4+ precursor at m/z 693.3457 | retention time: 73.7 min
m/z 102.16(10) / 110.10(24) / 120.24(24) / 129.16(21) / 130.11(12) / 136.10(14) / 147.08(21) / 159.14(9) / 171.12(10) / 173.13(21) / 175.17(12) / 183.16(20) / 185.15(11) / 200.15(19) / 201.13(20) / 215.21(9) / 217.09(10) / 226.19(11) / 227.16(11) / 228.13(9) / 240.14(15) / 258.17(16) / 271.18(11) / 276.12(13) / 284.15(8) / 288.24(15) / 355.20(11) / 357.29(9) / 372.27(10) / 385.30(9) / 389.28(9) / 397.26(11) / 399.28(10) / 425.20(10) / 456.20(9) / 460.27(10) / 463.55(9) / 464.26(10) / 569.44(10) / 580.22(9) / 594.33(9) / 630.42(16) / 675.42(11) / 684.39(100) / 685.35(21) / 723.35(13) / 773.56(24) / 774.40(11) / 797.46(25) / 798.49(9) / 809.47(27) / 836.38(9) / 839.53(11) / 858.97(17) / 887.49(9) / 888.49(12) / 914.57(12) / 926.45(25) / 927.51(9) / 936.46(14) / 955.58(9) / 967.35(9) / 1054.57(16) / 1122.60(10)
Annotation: 684.39 b6; 809.47 y14++; 926.45 b8; 797.46 b7; 110.10 imm(H); 773.56 y7; 147.08 y1; 685.35 b6 M+1; 129.16 y1-H2O; 858.97 y15++; 258.17 y2-H2O; 630.42 y10++; 1054.57 b9; 288.24 b2; 136.10 imm(Y); 936.46 y8; 723.35 y12++; 276.12 y2; 271.18 b2-NH3; 774.40 y7 M+1; 1122.60 y9; 569.44 b5; 399.28 b7++; 372.27 y3-NH3; 460.27 y4; 385.30 b3; 927.51 b8 M+1; 159.14 imm(W); 389.28 y3; 357.29 a3; 456.20 b4; 798.49 b7 M+1
Possible sequences:
1) MRPALDIEQVATGEHWYGQQALEK (99%)
PTMs: none | Mass error: -0.3 ppm | Matched intensity: 59% | Cleavages seen: 18 of 23 | Residues whose order the peaks leave open: M1-R2, A11-T12, G13-E14, G18-Q20

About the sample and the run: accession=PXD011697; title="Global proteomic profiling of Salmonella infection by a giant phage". Sample species: Salmonella phage SPN3US. The sample: material: cells; medium: M9CA medium with glucose. Enzyme used for proteolysis: trypsin. Instrument | Orbitrap Fusion Lumos. MS2 resolution: low (0.5 m/z tolerance).